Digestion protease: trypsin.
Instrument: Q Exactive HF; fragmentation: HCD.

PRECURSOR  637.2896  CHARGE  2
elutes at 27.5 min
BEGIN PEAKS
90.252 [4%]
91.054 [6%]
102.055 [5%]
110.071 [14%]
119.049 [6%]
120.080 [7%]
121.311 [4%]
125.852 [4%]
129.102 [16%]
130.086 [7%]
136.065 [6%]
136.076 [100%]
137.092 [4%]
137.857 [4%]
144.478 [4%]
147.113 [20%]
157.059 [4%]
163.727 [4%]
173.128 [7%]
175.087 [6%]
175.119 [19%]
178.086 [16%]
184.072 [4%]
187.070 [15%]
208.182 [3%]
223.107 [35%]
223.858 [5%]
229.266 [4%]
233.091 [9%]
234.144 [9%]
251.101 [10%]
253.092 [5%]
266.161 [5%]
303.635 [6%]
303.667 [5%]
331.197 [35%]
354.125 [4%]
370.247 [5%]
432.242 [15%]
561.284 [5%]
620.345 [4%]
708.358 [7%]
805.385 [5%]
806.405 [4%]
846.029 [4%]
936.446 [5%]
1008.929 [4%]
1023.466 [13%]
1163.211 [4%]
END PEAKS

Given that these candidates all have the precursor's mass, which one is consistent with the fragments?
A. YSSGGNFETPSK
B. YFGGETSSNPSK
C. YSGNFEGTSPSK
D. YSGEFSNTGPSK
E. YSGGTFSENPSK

Answer: A

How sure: 99%
Labelled peaks:
m/z 147.11: y1
m/z 234.14: y2
m/z 331.20: y3
m/z 432.24: y4
m/z 561.28: y5
m/z 708.36: y6
m/z 936.45: y9
m/z 1023.47: y10
m/z 251.10: b2
m/z 129.10: y1-H2O
m/z 130.09: y1-NH3
m/z 805.39: y7-NH3
m/z 233.09: b2-H2O
m/z 223.11: a2
m/z 102.06: immonium E
m/z 120.08: immonium F
m/z 136.08: immonium Y